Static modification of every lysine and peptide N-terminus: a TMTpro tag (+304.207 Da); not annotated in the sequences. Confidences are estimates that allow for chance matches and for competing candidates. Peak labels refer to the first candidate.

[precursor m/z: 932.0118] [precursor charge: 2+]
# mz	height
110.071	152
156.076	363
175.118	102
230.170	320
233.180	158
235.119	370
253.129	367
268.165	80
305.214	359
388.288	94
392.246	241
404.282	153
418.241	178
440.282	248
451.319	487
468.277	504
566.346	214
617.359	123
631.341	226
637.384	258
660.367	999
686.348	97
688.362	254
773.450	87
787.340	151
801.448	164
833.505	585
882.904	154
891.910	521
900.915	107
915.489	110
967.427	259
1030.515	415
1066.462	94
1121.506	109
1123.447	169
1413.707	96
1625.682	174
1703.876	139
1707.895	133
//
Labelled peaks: 268.165 is int PVA | 305.214 is tag ion | 440.282 is a1 | 451.319 is y1 | 468.277 is b1 | 566.346 is y2 | 631.341 is b2 | 637.384 is y3 | 660.367 is a3 | 688.362 is b3 | 773.450 is a4 | 801.448 is b4 | 833.505 is y5 | 915.489 is b5 | 1030.515 is b6
Potential peptides:
- YYGINDPVADK - 99%
Elemental formula: C73[13C]14H133N15[15N]4O25
Calculated monoisotopic mass: 1862.0071 Da
Mass error: +1.0 ppm
Matched intensity: 51%
Cleavages seen: 9 of 10
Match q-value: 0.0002
Protein match: Pre-mRNA-splicing factor RBM22 (Rbm22, Q8BHS3)
Protein positions: 202-212
Measured neutral mass: 1862.009 Da
Residues the ladder does not order: P7-V8

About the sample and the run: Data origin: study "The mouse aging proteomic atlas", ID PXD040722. Biological source: Mus musculus. The sample: strain: C57BL/6J; genotype: wild type; mixed in run: ages 6, 15, 24 and 30 months. enzyme=trypsin. Measured on Orbitrap Fusion Lumos.